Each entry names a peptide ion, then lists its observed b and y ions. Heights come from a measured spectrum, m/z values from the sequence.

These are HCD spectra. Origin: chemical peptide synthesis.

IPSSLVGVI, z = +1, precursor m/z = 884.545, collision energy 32
MZ 211.1441, intensity 7, label b2+; MZ 385.2082, intensity 100, label b4+; MZ 498.2922, intensity 55, label b5+; MZ 597.3607, intensity 48, label b6+; MZ 654.3821, intensity 36, label b7+
MZ 753.4505, intensity 29, label b8+; MZ 771.4611, intensity 23, label y8+

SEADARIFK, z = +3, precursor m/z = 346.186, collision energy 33
MZ 147.1128, intensity 100, label y1+; MZ 217.0819, intensity 46, label b2+; MZ 288.1190, intensity 3, label b3+; MZ 294.1812, intensity 36, label y2+; MZ 317.7054, intensity 67, label y5++
MZ 372.1878, intensity 5, label b7++; MZ 375.2189, intensity 25, label y6++; MZ 407.2653, intensity 5, label y3+; MZ 410.7374, intensity 22, label y7++; MZ 563.3664, intensity 12, label y4+
MZ 634.4035, intensity 73, label y5+; MZ 749.4304, intensity 72, label y6+; MZ 820.4676, intensity 7, label y7+

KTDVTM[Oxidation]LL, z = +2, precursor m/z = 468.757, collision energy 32
MZ 132.1019, intensity 63, label y1+; MZ 230.1499, intensity 3, label b2+; MZ 245.1860, intensity 39, label y2+; MZ 273.1501, intensity 3, label b5++; MZ 345.1768, intensity 11, label b3+
MZ 346.6678, intensity 16, label b6++; MZ 392.2214, intensity 3, label y3+; MZ 444.2453, intensity 20, label b4+; MZ 493.2690, intensity 1, label y4+; MZ 545.2930, intensity 35, label b5+
MZ 692.3284, intensity 100, label b6+; MZ 707.3644, intensity 2, label y6+; MZ 805.4124, intensity 35, label b7+

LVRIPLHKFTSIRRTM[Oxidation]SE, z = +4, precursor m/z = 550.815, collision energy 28
MZ 148.0604, intensity 23, label y1+; MZ 213.1598, intensity 5, label b2+; MZ 235.0925, intensity 5, label y2+; MZ 241.6761, intensity 3, label b4++; MZ 290.2025, intensity 35, label b5++
MZ 346.7445, intensity 5, label b6++; MZ 369.2609, intensity 6, label b3+; MZ 415.2740, intensity 46, label b7++; MZ 454.7346, intensity 1, label y7++; MZ 457.9065, intensity 14, label y11+++
MZ 479.3214, intensity 85, label b8++; MZ 482.3449, intensity 16, label b4+; MZ 503.5928, intensity 80, label y12+++; MZ 548.7744, intensity 12, label y9++; MZ 552.8557, intensity 9, label b9++
MZ 573.3615, intensity 2, label b14+++; MZ 573.6384, intensity 6, label y14+++; MZ 579.3977, intensity 2, label b5+; MZ 611.3331, intensity 4, label y15+++; MZ 622.3086, intensity 77, label y10++
MZ 663.3668, intensity 6, label y16+++; MZ 686.3561, intensity 100, label y11++; MZ 692.4818, intensity 70, label b6+; MZ 696.3896, intensity 7, label y17+++; MZ 754.8856, intensity 25, label y12++
MZ 811.4276, intensity 2, label y13++; MZ 829.5406, intensity 10, label b7+; MZ 859.9540, intensity 2, label y14++

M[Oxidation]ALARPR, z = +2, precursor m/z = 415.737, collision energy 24
MZ 175.1190, intensity 66, label y1+; MZ 219.0798, intensity 75, label b2+; MZ 272.1717, intensity 100, label y2+; MZ 306.7007, intensity 62, label y5++; MZ 332.1638, intensity 33, label b3+
MZ 499.3099, intensity 72, label y4+; MZ 559.3021, intensity 50, label b5+; MZ 612.3940, intensity 35, label y5+

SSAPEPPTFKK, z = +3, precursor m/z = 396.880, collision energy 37
MZ 147.1128, intensity 40, label y1+; MZ 175.0713, intensity 31, label b2+; MZ 246.1084, intensity 4, label b3+; MZ 275.2078, intensity 35, label y2+; MZ 310.6920, intensity 9, label y5++
MZ 343.1612, intensity 8, label b4+; MZ 359.2183, intensity 26, label y6++; MZ 422.2762, intensity 24, label y3+; MZ 472.2038, intensity 3, label b5+; MZ 523.3239, intensity 20, label y4+
MZ 620.3766, intensity 59, label y5+; MZ 717.4294, intensity 100, label y6+; MZ 846.4720, intensity 4, label y7+; MZ 943.5247, intensity 2, label y8+

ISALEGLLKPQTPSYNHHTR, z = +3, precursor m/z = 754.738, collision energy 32
MZ 175.1190, intensity 11, label y1+; MZ 201.1234, intensity 18, label b2+; MZ 272.1605, intensity 33, label b3+; MZ 275.6459, intensity 2, label y4++; MZ 276.1666, intensity 7, label y2+
MZ 385.2445, intensity 13, label b4+; MZ 413.2256, intensity 20, label y3+; MZ 457.7150, intensity 3, label y7++; MZ 506.2414, intensity 15, label y8++; MZ 514.2871, intensity 2, label b5+
MZ 550.2845, intensity 9, label y4+; MZ 556.7653, intensity 3, label y9++; MZ 571.3086, intensity 10, label b6+; MZ 620.7945, intensity 1, label y10++; MZ 664.3274, intensity 9, label y5+
MZ 669.3209, intensity 29, label y11++; MZ 684.3926, intensity 7, label b7+; MZ 733.3684, intensity 24, label y12++; MZ 789.9104, intensity 10, label y13++; MZ 827.3907, intensity 4, label y6+
MZ 846.4525, intensity 3, label y14++; MZ 874.9632, intensity 25, label y15++; MZ 914.4227, intensity 6, label y7+; MZ 939.4845, intensity 20, label y16++; MZ 996.0265, intensity 10, label y17++
MZ 1011.4755, intensity 47, label y8+; MZ 1031.5450, intensity 9, label y18++; MZ 1075.0610, intensity 11, label y19++; MZ 1112.5232, intensity 13, label y9+; MZ 1240.5818, intensity 5, label y10+
MZ 1337.6345, intensity 100, label y11+; MZ 1465.7295, intensity 7, label y12+; MZ 1578.8136, intensity 2, label y13+

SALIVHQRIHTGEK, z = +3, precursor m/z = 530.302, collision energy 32
MZ 147.1128, intensity 18, label y1+; MZ 159.0764, intensity 34, label b2+; MZ 272.1605, intensity 28, label b3+; MZ 333.1768, intensity 7, label y3+; MZ 385.2445, intensity 10, label b4+
MZ 434.2245, intensity 14, label y4+; MZ 484.7672, intensity 13, label y8++; MZ 553.2967, intensity 59, label y9++; MZ 602.8309, intensity 97, label y10++; MZ 659.3729, intensity 100, label y11++
MZ 715.9150, intensity 87, label y12++; MZ 751.4335, intensity 10, label y13++

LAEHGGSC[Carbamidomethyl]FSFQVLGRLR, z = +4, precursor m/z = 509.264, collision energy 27
MZ 175.1190, intensity 4, label y1+; MZ 185.1284, intensity 11, label b2+; MZ 307.7085, intensity 2, label y5++; MZ 326.6561, intensity 2, label b7++; MZ 357.2427, intensity 3, label y6++
MZ 406.6714, intensity 2, label b8++; MZ 421.2720, intensity 15, label y7++; MZ 451.2299, intensity 2, label b4+; MZ 494.8062, intensity 34, label y8++; MZ 509.6014, intensity 34, label y13+++
MZ 523.7216, intensity 3, label b10++; MZ 538.3222, intensity 100, label y9++; MZ 574.2949, intensity 18, label y15+++; MZ 611.8564, intensity 70, label y10++; MZ 617.3091, intensity 8, label y16+++
MZ 640.9881, intensity 56, label y17+++; MZ 652.3049, intensity 6, label b7+; MZ 691.8717, intensity 9, label y11++; MZ 735.3878, intensity 5, label y12++; MZ 763.8984, intensity 2, label y13++
MZ 792.4092, intensity 12, label y14++; MZ 812.3356, intensity 11, label b8+; MZ 959.4040, intensity 4, label b9+